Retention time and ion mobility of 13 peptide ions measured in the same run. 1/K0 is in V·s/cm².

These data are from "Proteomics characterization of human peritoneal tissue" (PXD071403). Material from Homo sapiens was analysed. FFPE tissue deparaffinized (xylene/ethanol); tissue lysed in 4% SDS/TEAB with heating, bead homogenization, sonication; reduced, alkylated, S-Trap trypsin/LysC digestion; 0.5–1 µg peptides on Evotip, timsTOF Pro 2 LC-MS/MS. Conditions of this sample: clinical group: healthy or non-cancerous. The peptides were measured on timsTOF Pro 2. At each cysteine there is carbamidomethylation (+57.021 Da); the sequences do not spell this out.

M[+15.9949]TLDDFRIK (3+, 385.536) RT 17.5 min; 1/K0 = 0.698
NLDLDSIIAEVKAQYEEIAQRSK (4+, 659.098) RT 41.3 min; 1/K0 = 0.886
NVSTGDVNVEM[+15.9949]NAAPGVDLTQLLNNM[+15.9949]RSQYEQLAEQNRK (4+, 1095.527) RT 31.9 min; 1/K0 = 1.161
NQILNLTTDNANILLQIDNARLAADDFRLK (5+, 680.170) RT 37.0 min; 1/K0 = 0.893
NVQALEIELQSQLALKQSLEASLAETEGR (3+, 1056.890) RT 36.9 min; 1/K0 = 1.084
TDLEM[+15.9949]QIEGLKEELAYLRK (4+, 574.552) RT 34.8 min; 1/K0 = 0.803
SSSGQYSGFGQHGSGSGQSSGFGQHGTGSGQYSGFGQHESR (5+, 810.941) RT 14.0 min; 1/K0 = 1.001
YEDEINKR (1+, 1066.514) RT 5.9 min; 1/K0 = 1.378
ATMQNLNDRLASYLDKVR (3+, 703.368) RT 28.8 min; 1/K0 = 0.890
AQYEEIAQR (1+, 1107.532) RT 9.9 min; 1/K0 = 1.417
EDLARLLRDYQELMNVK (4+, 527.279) RT 35.9 min; 1/K0 = 0.778
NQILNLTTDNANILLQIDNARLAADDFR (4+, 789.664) RT 37.4 min; 1/K0 = 0.978
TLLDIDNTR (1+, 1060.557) RT 19.3 min; 1/K0 = 1.378